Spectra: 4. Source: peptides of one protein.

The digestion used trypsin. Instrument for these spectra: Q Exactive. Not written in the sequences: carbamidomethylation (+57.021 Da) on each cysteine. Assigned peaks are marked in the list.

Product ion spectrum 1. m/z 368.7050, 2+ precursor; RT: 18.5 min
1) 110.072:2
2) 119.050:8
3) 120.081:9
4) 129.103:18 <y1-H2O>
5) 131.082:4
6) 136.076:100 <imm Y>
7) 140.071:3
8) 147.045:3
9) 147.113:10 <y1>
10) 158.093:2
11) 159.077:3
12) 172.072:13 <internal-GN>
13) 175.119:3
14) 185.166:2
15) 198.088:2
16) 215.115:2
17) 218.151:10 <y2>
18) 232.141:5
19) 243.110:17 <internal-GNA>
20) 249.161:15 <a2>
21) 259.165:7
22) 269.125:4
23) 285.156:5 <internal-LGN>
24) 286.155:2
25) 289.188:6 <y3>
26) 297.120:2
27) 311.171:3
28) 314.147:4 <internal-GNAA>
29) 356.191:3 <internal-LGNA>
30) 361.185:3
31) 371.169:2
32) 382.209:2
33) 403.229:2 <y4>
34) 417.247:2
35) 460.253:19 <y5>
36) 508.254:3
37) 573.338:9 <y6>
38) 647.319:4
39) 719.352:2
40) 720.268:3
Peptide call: YLGNAAK
Match confidence: 99%

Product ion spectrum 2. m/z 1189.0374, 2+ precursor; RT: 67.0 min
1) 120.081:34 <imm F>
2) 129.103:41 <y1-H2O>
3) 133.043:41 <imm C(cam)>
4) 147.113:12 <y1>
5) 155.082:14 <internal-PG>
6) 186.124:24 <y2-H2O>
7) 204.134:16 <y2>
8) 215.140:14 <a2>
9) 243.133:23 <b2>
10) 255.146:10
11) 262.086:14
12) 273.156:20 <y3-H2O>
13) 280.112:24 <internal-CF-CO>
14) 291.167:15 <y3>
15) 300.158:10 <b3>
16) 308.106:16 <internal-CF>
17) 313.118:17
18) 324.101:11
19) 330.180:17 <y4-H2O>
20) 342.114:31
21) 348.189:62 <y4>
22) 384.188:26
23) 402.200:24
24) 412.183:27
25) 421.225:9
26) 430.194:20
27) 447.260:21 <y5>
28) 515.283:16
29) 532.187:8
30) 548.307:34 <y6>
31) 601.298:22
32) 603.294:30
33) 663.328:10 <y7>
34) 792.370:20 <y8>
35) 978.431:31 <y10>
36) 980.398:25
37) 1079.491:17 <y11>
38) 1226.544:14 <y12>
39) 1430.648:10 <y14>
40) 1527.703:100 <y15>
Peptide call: IEGSGVCFPGFFTGEEDTVGSGK
Match confidence: 99%

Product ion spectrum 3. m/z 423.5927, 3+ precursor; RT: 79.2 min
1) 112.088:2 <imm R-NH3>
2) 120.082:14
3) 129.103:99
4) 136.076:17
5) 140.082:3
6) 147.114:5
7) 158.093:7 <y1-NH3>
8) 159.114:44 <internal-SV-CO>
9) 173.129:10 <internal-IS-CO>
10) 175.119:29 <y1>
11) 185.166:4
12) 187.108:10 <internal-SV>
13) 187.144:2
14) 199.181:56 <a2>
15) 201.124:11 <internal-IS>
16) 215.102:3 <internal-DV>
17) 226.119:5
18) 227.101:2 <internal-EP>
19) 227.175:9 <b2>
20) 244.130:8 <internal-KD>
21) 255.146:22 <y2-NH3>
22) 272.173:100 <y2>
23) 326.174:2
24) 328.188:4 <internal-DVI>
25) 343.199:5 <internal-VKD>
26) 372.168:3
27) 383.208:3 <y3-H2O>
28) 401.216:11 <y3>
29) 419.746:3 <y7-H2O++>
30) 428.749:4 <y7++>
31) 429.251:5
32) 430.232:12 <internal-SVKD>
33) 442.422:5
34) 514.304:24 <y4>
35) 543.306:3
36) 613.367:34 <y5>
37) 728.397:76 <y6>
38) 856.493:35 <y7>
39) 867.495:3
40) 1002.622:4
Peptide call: IISVKDVIEPR
Match confidence: 99%

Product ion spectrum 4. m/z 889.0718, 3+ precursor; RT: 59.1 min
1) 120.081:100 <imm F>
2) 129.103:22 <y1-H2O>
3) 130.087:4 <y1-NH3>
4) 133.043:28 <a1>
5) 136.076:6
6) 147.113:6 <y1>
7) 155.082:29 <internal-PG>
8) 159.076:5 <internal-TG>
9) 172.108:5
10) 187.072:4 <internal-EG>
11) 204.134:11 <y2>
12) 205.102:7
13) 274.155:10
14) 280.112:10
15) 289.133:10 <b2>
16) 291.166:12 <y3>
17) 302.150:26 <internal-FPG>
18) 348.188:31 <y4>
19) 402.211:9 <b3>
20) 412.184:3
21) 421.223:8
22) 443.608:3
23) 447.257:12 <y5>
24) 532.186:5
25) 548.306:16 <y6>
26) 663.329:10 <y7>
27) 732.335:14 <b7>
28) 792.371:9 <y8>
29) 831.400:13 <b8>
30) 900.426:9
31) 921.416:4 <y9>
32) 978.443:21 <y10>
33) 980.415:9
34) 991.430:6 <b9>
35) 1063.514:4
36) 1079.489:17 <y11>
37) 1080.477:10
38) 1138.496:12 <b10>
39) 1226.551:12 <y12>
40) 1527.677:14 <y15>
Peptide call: CKIEGSGVCFPGFFTGEEDTVGSGK
Match confidence: 99%

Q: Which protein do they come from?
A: Glycine reductase complex component B alpha and beta (HMPREF9195_00487, A0AA87TFS1, Treponema medium).

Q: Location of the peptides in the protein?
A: IISVKDVIEPR (59-69), CKIEGSGVCFPGFFTGEEDTVGSGK (70-94), IEGSGVCFPGFFTGEEDTVGSGK (72-94), YLGNAAK (164-170).

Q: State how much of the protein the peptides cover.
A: A total of 43 of 429 residues (10%).